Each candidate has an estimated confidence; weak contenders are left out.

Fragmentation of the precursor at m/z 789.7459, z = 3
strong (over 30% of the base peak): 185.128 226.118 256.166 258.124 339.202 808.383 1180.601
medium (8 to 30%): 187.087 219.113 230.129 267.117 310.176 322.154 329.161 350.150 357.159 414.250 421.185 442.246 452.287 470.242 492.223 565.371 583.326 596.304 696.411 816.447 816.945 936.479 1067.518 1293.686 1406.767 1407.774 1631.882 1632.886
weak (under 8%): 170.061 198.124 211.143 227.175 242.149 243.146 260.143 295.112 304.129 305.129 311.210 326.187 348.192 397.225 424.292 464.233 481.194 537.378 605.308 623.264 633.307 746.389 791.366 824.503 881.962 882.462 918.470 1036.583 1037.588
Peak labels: y2 +YK = 310.18; y5 +GTQ = 596.30; y7 +PD = 808.38; y8 +K = 936.48; y9 +M = 1067.52; y10 +L = 1180.60; y11 +I = 1293.69; y12 +I = 1406.77; y14 +PQ = 1631.88; y14(2+) = 816.45; y15(2+) +M = 881.96; b2 +IA = 185.13; b3 +A = 256.17; b4 +W = 442.25; b5 +Y = 605.31; y8-H2O = 918.47; a4 = 414.25; PQ-CO internal = 198.12; PQ internal = 226.12; II internal = 227.18; AW-CO internal = 230.13; QI internal = 242.15; AW internal = 258.12; MK internal = 260.14; YM-CO internal = 267.12; YM internal = 295.11; WY-CO internal = 322.15; AAW internal = 329.16; PQI internal = 339.20; WY internal = 350.15; MPQ internal = 357.16; AWY internal = 421.19; PQII internal = 452.29; MPQI internal = 470.24; WYM internal = 481.19; AAWY internal = 492.22; PQIIL internal = 565.37; PQIILM internal = 696.41; y14(2+)+i = 816.95; y15(2+)+i = 882.46; y12+i = 1407.77; y14+i = 1632.89
Ranked matches:
  IAAWYMPQIILMKPDGTQYK	99%
Intensity explained: 88%
Neutral mass: 2366.216 Da

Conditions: Sample: Microbacterium sp. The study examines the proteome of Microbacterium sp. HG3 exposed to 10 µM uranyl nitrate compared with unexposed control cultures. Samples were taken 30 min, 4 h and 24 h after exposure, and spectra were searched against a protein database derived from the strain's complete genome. Recorded for this sample: strain: HG3. The peptides result from digestion with trypsin. The mass spectrometer was Q Exactive HF.